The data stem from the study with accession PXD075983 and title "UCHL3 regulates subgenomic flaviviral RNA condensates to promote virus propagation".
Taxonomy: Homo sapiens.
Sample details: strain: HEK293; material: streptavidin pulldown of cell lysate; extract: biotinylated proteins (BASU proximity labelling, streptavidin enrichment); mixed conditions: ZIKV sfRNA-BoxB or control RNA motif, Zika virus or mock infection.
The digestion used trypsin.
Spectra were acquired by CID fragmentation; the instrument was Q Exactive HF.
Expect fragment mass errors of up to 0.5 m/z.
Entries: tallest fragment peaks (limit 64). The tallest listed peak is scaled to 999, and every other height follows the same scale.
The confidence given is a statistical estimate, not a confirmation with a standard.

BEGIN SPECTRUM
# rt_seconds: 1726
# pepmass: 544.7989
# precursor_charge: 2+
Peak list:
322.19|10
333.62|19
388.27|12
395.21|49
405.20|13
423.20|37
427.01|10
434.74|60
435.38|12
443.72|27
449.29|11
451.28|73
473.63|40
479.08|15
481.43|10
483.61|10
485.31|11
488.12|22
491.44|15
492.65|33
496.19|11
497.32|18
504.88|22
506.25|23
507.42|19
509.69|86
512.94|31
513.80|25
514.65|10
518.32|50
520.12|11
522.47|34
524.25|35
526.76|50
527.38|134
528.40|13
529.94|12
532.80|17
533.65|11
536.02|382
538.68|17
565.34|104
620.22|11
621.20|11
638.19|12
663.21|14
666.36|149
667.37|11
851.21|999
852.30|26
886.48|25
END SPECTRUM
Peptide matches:
1. TTGYTNK[TMTpro] 95%
Modifications: a TMTpro tag on K7
Formula: C41[13C]7H78N10[15N]2O16
Calculated monoisotopic mass: 1087.5834 Da
Bonds covered: 4 of 6
Precursor neutral mass: 1087.583 Da
Annotation: 451.28 y1, 565.34 y2, 666.36 y3, 886.48 y5, 443.72 y5++, 423.20 b4, 524.25 b5, 434.74 y5-H2O++, 506.25 b5-H2O, 395.21 a4, 536.02 prec-H2O++, 667.37 y3 iso1